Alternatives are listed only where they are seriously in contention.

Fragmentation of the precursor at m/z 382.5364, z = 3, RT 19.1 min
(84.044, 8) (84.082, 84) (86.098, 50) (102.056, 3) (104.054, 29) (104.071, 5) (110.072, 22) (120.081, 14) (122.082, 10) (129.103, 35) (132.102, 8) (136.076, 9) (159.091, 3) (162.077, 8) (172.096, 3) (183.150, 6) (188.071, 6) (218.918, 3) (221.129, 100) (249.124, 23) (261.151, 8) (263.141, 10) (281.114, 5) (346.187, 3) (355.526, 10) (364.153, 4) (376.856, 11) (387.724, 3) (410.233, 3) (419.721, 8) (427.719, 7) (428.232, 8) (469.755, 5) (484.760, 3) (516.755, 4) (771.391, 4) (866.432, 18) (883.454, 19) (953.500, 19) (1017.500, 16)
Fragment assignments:
84.044	Q-NH3 immonium
84.082	K-NH3 immonium
86.098	L/I immonium
104.054	M immonium
110.072	H immonium
132.102	y1
263.141	y2
376.856	precursor-NH3+++
771.391	y6
866.432	b7-NH3
883.454	b7
953.500	y8-CH4SO
1017.500	y8
Matches:
1. KVM[Oxidation]SQRHMI, confident
Backbone bonds with an ion: 4 of 8 | Protein: TAR DNA-binding protein 43 (TARDBP, Q13148) | Organism: Homo sapiens | Measured neutral mass: 1144.587 Da

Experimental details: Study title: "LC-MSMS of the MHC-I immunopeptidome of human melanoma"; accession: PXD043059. organism=Homo sapiens. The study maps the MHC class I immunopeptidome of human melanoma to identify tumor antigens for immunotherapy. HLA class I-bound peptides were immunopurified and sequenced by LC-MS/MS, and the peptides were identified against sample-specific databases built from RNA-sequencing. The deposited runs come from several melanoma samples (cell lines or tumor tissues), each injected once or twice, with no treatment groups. Recorded for this sample: extract: MHC class I immunoprecipitated peptides. Measurement was carried out with no protease digestion. What were the spectra measured on? orbitrap.